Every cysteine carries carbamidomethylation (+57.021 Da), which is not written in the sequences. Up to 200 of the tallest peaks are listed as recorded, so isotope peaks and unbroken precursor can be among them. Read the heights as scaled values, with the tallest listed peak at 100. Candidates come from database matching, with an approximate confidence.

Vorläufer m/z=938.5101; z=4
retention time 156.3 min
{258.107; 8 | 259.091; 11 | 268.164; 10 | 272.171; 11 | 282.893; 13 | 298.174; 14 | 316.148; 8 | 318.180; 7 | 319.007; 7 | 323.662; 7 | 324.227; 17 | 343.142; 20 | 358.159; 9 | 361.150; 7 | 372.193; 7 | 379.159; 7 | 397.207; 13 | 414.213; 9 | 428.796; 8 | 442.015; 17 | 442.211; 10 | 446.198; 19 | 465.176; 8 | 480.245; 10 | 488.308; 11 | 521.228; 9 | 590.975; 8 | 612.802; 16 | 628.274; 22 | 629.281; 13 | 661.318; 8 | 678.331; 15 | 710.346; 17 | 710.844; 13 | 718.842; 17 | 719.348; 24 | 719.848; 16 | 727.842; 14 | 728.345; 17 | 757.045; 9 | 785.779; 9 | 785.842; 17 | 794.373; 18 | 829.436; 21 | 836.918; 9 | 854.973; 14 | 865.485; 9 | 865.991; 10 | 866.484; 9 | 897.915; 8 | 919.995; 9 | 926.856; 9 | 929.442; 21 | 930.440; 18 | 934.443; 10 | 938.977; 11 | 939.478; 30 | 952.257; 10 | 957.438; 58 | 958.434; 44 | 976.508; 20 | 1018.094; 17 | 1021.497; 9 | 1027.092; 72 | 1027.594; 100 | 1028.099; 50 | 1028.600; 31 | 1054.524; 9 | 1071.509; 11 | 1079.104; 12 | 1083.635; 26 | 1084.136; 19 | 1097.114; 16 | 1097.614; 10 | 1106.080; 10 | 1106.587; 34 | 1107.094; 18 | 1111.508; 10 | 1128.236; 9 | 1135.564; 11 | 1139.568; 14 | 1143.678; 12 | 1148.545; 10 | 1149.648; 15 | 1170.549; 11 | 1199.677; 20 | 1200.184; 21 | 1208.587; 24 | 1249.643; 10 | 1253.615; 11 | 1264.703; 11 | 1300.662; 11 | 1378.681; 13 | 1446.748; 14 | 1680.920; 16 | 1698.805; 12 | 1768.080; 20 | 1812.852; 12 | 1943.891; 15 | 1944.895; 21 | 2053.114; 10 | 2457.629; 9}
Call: SSDRPPPGYPGLETMLPLLLTAVSDGRLTLDDIIK
Est. probability: 90%
Elemental formula: C167H276N42O53S | Precursor mass error: +5.3 ppm | Bond coverage: 12 of 34 | From protein: Multifunctional protein CAD (CAD, A0A671UBA5) | Protein positions: 1710-1744 | Protein's organism: Sparus aurata | Residues whose order the peaks leave open: S1-R4, P5-G8, P10-G11, P17-L19, L20-D25, G26-D31, D32-K35
Annotation:
268.164 int PGL
324.227 int LPL
397.207 int PGLE
446.198 b4
488.308 y4
612.802 b12^2
718.842 b14-18^2
719.348 b7-18
727.842 b14^2
728.345 b14^2 iso1
794.373 b8
865.485 y16^2
865.991 y16^2 iso1
929.442 a9
930.440 a9 iso1
957.438 b9
958.434 b9 iso1
1018.094 y19-18^2
1027.092 y19^2
1027.594 y19^2 iso1
1028.099 y19^2 iso2
1028.600 y19^2 iso3
1083.635 y20^2
1084.136 y20^2 iso1
1111.508 b11
1143.678 y10
1199.677 y22^2
1200.184 y22^2 iso1
1698.805 b16
Probably co-isolated: TLRDIETFYNTTVEEMPMNVADLL, charge 3, m/z 939.13; its peaks: b7 829.436, b8 976.508, b9 1139.568, b10 1253.615, b15 1812.852, b16 1943.891

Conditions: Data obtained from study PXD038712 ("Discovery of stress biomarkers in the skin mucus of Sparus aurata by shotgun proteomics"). The specimen is from Sparus aurata. Sample conditions: material: skin mucus; treatment: hypoxia. Digestion enzyme: trypsin. MS instrument: Q Exactive.